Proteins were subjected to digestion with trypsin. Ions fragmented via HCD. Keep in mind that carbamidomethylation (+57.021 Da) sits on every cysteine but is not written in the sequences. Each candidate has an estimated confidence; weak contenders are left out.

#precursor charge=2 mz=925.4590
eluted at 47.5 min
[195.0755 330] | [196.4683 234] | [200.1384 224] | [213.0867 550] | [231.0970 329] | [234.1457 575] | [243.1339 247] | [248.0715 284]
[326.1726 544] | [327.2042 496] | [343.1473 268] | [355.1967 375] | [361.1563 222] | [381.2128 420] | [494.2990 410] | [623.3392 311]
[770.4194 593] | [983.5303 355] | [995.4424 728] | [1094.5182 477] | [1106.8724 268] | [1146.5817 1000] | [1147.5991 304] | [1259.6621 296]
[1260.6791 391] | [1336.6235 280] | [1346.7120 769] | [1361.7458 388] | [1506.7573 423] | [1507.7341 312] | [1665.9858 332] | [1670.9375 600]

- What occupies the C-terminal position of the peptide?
  That is lysine (K).

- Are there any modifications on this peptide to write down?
  No, there is none to report.

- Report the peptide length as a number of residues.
  15 residues long.

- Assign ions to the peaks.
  {"b2-H2O": 213.09, "b2": 231.10, "y2": 234.15, "internal EL": 243.13, "internal CS": 248.07, "b3-H2O": 326.17, "internal LCS-H2O": 343.15, "internal LCS": 361.16, "y3": 381.21, "y4": 494.30, "y5": 623.34, "y6": 770.42, "y8": 983.53, "y9": 1146.58, "y10": 1259.66, "y11": 1346.71, "y12": 1506.76}

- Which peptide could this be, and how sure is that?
  ETLCSIYNVFELFSK (99%)

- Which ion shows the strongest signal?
  Ion: y9. m/z: 1146.5817. Corresponds to the last 9 residues (YNVFELFSK), charge 1+.

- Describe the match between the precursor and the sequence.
  Taking 925.4557 as the calculated m/z, the error equals +3.6 ppm.